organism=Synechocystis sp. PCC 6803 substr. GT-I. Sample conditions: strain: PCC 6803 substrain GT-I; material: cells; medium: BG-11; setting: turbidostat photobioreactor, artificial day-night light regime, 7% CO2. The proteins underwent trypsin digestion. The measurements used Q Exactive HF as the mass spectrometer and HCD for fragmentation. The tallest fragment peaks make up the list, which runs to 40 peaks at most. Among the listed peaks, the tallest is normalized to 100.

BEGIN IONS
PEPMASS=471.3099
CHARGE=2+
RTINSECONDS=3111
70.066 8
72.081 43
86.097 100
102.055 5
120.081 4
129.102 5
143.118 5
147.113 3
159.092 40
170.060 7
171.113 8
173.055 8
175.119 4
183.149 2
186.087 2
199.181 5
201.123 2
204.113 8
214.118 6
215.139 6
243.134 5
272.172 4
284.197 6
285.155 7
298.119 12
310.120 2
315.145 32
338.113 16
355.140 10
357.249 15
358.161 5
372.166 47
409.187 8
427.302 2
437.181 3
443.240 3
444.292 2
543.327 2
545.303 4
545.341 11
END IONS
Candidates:
1. LGLITVLGR - secure, 98%
Modified residues: none | Molecular formula: C43H80N12O11 | Theoretical neutral mass: 940.6070 Da | Explained intensity: 38% | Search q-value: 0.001 | Protein: Ycf55-like protein (sll1879, P74126) | Residues: 19-27 | Precursor neutral mass: 940.605 Da
Peak identities:
immonium L/I 86.097
immonium V 72.081
y5 545.341
b2 171.113
b3 284.197
a2 143.118
y1 175.119
y4 444.292